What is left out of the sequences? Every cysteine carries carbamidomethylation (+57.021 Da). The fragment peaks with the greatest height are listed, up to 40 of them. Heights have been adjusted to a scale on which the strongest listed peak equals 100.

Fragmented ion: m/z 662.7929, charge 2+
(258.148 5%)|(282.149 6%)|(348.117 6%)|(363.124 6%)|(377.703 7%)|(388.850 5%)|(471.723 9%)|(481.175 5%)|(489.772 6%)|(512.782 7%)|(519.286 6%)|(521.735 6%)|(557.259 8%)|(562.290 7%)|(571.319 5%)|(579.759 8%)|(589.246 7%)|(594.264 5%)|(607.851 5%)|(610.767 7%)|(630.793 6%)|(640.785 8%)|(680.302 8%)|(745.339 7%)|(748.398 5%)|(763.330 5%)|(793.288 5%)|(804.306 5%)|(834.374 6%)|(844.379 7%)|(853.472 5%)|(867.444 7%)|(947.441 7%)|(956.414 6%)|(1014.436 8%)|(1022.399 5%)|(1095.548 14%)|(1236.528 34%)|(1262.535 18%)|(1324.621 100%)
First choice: FADM[Oxidation]M[Oxidation]IDGHQK (60%)
Measured neutral mass: 1323.571 Da
What each peak is: {"y10²⁺": 589.246, "b4": 481.175, "y2-NH3": 258.148}

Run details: Taxonomy: Flavobacterium johnsoniae. Protein cleavage by trypsin. Which instrument? timsTOF Pro.